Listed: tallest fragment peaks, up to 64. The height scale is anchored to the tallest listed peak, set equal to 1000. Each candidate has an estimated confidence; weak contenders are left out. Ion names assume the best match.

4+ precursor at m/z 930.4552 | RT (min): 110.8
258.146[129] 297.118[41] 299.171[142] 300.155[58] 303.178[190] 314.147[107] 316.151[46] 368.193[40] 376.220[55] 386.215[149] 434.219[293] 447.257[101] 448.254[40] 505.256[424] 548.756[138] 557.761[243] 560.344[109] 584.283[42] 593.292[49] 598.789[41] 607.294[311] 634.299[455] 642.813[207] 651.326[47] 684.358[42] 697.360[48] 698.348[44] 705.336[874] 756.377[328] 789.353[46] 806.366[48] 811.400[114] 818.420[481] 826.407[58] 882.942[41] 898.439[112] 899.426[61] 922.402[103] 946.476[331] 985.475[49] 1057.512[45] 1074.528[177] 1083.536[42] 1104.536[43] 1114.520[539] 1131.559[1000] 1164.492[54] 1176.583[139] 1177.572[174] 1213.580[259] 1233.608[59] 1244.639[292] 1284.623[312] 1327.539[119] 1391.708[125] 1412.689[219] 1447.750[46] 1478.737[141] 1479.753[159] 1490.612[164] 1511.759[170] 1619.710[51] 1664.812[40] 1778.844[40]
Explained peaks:
  1131.559 y10+
  705.336 y6+
  1114.520 b11+
  818.420 y7+
  634.299 y5+
  505.256 y4+
  946.476 y8+
  756.377 b15++
  1284.623 b13+
  607.294 b12++
  434.219 y3+
  1244.639 y11+
  1213.580 b12+
  557.761 b11++
  1412.689 b14+
  642.813 b13++
  303.178 y2+
  1074.528 y9+
  1511.759 b15+
  1479.753 y13+ isotope
  386.215 b4+
  299.171 int. VAQ
  1478.737 y13+
  548.756 b11-H2O++
  258.146 int. VGT
  1391.708 y12+
  811.400 b8+
  898.439 b9+
  314.147 int. GQQ
  300.155 int. EVA
  826.407 b17-H2O++
  985.475 b10+
  316.151 int. SEV
  1057.512 y9-NH3+
  1104.536 y21++
  598.789 b12-NH3++
  882.942 b18-H2O++
  1778.844 y16+
  1664.812 y15+
Proposed sequence: SAARPVNDSSEVAQVGTISANGESFIGQQIAEAMQR [0.99]
Chemical formula: C154H252N48O57S
Precursor mass error: -2.7 ppm
Explained intensity: 83%
Bonds covered: 23 of 35
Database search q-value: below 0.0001
Precursor neutral mass: 3717.792 Da

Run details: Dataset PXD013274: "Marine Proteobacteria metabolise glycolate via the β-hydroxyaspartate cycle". The sample derives from Paracoccus denitrificans PD1222. Sample details: strain: PD1222; material: cells; time: mid-exponential phase; extract: SDS lysate, tryptic peptides (SP3). Enzymatic digestion was performed using trypsin. Acquired on Q Exactive.